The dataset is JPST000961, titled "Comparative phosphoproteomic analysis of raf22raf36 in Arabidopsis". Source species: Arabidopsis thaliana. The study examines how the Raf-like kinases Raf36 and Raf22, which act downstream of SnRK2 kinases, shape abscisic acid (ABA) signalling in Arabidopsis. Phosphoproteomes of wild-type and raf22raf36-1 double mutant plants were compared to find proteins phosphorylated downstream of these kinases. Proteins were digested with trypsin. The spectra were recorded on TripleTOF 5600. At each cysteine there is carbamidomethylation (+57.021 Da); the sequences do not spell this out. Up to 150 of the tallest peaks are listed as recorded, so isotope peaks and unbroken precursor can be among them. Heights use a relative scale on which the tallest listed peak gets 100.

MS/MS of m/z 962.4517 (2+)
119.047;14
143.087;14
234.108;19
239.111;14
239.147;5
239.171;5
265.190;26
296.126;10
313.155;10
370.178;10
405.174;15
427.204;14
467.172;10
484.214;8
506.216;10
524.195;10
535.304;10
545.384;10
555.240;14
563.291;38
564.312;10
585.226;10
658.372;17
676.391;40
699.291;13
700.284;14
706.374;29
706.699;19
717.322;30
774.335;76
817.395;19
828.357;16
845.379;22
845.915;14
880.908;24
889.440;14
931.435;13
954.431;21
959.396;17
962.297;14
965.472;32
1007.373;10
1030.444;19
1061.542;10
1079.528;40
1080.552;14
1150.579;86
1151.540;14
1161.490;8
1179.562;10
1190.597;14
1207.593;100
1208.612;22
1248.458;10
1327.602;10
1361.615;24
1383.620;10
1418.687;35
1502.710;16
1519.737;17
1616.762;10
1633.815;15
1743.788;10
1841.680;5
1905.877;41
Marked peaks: 234.108 (y_2), 405.174 (y_4), 506.216 (y_5), 717.322 (y_7), 774.335 (y_8), 845.379 (y_9), 1030.444 (y_11), 1161.490 (y_12), 1361.615 (y_14), 239.111 (b_2), 563.291 (b_6), 676.391 (b_7), 965.472 (b_10), 1079.528 (b_11), 1150.579 (b_12), 1207.593 (b_13), 1418.687 (b_15), 1519.737 (b_16), 817.395 (b_17^2+), 845.915 (b_18^2+), 700.284 (y_7-17), 828.357 (y_9-17), 658.372 (b_7-18), 1061.542 (b_11-18), 1502.710 (b_16-17), 1616.762 (b_17-17), 880.908 (b_19-17^2+), 535.304 (a_6), 484.214 (PNTNG internal)
ID: HTGPGILSMANAGPNTNGSQ
Confidence in the match: 99%
Molecular formula: C78H126N26O29S
Mass error: -0.8 ppm
Matched intensity: 61%
Bond coverage: 13 of 19
Precursor neutral mass: 1922.889 Da
Peptide ends: one end was not made by the enzyme
Residues whose order the peaks leave open: H1-T2, G3-I6, P14-N15, S19-Q20